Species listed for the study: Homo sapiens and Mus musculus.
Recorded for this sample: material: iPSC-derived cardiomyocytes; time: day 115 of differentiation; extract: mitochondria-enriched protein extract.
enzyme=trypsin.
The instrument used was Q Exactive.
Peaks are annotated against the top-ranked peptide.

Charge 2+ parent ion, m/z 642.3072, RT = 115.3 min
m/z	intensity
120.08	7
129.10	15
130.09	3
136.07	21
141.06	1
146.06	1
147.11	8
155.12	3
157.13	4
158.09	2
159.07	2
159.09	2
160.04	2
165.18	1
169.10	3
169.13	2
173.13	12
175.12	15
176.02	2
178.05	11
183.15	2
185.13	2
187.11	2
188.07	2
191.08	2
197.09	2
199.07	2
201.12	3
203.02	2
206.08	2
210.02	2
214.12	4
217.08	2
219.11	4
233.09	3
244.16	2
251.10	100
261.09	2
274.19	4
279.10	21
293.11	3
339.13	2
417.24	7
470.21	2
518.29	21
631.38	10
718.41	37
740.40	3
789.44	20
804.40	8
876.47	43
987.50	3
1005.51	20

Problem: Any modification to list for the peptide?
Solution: No modification to report.

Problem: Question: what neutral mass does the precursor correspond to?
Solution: 1282.600 Da. Working: subtract the proton mass 1.00728 from the m/z, then multiply by 2.

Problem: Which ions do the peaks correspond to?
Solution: {"175.12": "y1 +R", "274.19": "y2 +V", "718.41": "y6", "789.44": "y7 +A", "876.47": "y8 +S", "1005.51": "y9 +E", "279.10": "b2 +DY", "158.09": "y1-NH3", "987.50": "y9-H2O", "261.09": "b2-H2O", "251.10": "a2", "141.06": "SA-H2O internal", "159.07": "SA internal", "199.07": "ES-H2O internal", "217.08": "ES internal", "293.11": "YE internal", "136.07": "imm Y"}

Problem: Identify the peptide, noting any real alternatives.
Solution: DYESATLTEVR
Match confidence: 99%